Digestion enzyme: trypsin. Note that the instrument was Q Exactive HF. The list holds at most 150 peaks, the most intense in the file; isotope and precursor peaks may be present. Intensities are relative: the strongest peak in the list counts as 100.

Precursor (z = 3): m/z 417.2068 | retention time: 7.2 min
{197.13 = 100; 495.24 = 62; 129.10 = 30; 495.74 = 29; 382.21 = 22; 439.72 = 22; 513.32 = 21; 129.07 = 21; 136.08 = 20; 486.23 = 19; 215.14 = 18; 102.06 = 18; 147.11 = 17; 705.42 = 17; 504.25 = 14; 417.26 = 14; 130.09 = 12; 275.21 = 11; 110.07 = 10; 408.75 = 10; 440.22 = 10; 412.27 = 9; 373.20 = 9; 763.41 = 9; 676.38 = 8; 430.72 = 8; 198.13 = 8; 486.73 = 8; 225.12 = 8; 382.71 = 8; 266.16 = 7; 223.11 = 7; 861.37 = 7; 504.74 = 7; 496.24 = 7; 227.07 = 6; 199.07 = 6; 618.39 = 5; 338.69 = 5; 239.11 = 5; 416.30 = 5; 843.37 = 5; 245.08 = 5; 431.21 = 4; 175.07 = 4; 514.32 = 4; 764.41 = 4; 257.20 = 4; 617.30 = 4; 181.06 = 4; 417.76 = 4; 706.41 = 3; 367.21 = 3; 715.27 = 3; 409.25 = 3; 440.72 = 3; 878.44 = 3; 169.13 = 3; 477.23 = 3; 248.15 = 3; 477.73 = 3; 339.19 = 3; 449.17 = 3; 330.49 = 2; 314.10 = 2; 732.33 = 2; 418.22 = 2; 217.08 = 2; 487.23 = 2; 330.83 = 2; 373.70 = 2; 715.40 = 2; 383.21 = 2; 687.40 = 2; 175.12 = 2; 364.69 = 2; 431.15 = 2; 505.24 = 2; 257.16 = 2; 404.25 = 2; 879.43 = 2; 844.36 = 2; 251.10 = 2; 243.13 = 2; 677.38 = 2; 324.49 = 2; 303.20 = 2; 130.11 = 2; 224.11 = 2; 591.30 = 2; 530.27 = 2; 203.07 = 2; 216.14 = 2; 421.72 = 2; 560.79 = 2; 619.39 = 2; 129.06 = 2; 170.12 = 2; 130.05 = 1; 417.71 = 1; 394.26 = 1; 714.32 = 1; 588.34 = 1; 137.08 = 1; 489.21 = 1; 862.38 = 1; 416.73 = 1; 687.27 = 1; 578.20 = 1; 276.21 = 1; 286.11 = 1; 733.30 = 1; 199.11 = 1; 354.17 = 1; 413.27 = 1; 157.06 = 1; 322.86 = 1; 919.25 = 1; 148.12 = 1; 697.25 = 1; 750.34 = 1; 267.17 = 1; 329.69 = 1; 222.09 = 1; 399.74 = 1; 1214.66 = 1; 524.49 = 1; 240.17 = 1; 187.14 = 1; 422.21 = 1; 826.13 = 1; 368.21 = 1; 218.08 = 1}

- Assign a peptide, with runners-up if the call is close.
  EIEDSYTHKK (99%)

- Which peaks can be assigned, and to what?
  102.06,a1
110.07,immonium H
129.10,y1-18
130.09,y1-17
130.11,y1-18 M+1
136.08,immonium Y
137.08,immonium Y M+1
147.11,y1
148.12,y1 M+1
175.07,internal-DS-28
203.07,internal-DS
215.14,a2
216.14,a2 M+1
217.08,internal-ED-28
223.11,internal-SY-28
224.11,internal-SY-28 M+1
225.12,b2-18
227.07,internal-ED-18
239.11,internal-TH
243.13,b2
245.08,internal-ED
248.15,y4-18^2
251.10,internal-SY
257.16,y4^2
257.20,y2-18
266.16,internal-HK
267.17,internal-HK M+1
275.21,y2
276.21,y2 M+1
329.69,y5-18^2
338.69,y5^2
339.19,y5^2 M+1
354.17,b3-18
367.21,internal-THK
368.21,internal-THK M+1
373.20,y6-18^2
373.70,y6-18^2 M+1
382.21,y6^2
382.71,y6^2 M+1
383.21,y6^2 M+2
394.26,y3-18
412.27,y3
413.27,y3 M+1
430.72,y7-18^2
431.21,y7-17^2
439.72,y7^2
440.22,y7^2 M+1
440.72,y7^2 M+2
489.21,internal-SYTH
495.24,y8-18^2
495.74,y8-18^2 M+1
496.24,y8-18^2 M+2
504.25,y8^2
504.74,y8^2 M+1
513.32,y4
514.32,y4 M+1
530.27,internal-YTHK
560.79,y9^2
676.38,y5
677.38,y5 M+1
763.41,y6
764.41,y6 M+1
878.44,y7

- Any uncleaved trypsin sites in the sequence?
  After K9; 1 in total.